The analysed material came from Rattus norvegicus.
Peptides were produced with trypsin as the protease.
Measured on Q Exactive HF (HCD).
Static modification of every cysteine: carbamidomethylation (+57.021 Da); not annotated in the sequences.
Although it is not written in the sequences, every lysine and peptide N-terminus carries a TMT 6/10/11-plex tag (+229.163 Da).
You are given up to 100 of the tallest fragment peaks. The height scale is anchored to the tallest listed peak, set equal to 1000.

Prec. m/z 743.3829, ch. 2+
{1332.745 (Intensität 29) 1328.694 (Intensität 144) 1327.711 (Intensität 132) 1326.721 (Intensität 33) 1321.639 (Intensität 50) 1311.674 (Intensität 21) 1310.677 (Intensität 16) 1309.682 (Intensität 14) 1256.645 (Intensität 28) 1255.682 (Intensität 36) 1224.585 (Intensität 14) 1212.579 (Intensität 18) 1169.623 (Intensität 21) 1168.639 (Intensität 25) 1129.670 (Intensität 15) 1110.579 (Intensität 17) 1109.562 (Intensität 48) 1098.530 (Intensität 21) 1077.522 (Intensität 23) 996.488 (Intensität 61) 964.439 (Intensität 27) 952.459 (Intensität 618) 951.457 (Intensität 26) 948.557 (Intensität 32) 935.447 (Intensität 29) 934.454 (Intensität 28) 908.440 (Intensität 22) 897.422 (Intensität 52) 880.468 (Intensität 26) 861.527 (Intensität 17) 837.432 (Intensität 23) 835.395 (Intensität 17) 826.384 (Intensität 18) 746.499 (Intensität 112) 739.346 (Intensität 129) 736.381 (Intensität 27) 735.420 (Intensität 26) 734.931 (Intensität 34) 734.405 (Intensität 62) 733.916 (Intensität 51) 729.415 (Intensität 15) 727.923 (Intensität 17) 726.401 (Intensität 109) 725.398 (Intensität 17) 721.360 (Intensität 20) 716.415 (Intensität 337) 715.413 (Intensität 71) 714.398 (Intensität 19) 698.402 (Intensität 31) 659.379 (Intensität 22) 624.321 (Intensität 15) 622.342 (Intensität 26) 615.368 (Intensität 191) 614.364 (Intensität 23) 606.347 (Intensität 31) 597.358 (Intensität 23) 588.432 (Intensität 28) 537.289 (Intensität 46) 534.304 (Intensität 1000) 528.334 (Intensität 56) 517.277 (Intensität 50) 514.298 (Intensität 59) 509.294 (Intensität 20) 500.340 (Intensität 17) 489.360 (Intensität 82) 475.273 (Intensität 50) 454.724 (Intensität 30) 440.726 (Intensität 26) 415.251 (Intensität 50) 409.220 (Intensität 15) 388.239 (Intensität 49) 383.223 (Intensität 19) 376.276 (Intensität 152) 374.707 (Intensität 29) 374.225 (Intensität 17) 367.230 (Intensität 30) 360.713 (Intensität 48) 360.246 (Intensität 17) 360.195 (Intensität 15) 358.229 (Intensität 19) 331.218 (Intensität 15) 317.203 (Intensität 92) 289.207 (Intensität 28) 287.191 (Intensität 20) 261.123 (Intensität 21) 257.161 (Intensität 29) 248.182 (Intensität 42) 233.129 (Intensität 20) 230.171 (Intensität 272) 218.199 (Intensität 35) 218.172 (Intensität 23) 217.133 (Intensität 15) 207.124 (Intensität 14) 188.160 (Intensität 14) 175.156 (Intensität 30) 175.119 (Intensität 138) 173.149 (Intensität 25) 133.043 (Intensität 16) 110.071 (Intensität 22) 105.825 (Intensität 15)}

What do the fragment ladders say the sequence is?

With a charge of 2+, the precursor at m/z 743.3829 amounts to 1484.751 Da as a neutral molecule.

y ions read from the C-terminal end; the starting point is water plus a proton (19.018):
y1 175.119: +156.101 = R
y ion 534.304: +359.185 = an unresolved gap
y ion 1098.530: +564.226 = an unresolved gap
Subtracting the last y ion from MH+: 387.23 = a gap that could be A + S, or G + T, after taking off the terminal +229.16

In the b series, reading runs from the N-terminus and begins at a proton (1.007):
b1 317.203: +316.196 = S with the terminal +229.16
b2 388.239: +71.036 = A
b3 475.273: +87.034 = S
b4 622.342: +147.069 = F
b5 736.381: +114.039 = N
b6 837.432: +101.051 = T
b7 952.459: +115.027 = D
b9 1212.579: +260.120 = a gap that could be L/I + M(+15.99), or P + Y
Last b ion to whole peptide (MH+, less water): 255.17 = a gap that could be R + V

From b 1212.579, y 175.119 and the neutral mass: 99.07 = V

Reading, N- to C-terminus: SASFNTD<gap 260.120>VR (unresolved stretches are given as masses).

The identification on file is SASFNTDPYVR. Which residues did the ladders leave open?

260.120 Da is PY, whose residues add up to 260.116.
Calculated mass 1484.746 Da; observed 1484.751 Da.

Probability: 0.99
Explained peaks:
ion	m/z
y1	175.119
y4	534.304
y9	1098.530
b1	317.203
b2	388.239
b3	475.273
b4	622.342
b5	736.381
b6	837.432
b7	952.459
b9	1212.579
y2-NH3	257.161
y4-NH3	517.277
b7-H2O	934.454
a1	289.207
a2	360.246
internal-PYV	360.195
intact tag	230.171